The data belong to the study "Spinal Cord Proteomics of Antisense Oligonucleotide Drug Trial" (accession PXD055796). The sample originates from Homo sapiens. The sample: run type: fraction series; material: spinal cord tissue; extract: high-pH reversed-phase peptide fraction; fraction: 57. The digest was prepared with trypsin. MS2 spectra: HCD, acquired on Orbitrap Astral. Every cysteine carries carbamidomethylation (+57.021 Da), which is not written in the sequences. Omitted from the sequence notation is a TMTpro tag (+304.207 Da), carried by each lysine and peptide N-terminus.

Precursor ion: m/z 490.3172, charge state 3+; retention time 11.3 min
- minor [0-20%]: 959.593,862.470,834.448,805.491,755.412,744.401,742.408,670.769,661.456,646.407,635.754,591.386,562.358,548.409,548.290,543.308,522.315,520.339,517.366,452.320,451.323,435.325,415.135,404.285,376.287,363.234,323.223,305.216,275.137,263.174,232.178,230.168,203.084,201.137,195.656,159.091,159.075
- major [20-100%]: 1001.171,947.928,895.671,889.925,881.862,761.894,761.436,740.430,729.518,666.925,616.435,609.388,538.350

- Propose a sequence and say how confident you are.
    VLVLMASK, 0.99

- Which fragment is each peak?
  616.435 = b3 | 538.350 = y2 | 729.518 = b4 | 740.430 = y4 | 609.388 = y3 | 404.285 = b1 | 520.339 = y2-18 | 451.323 = y1 | 376.287 = a1 | 517.366 = b2 | 305.216 = intact tag

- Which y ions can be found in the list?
  y1, y2, y3 and y4.

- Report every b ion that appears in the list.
  b1, b2, b3 and b4.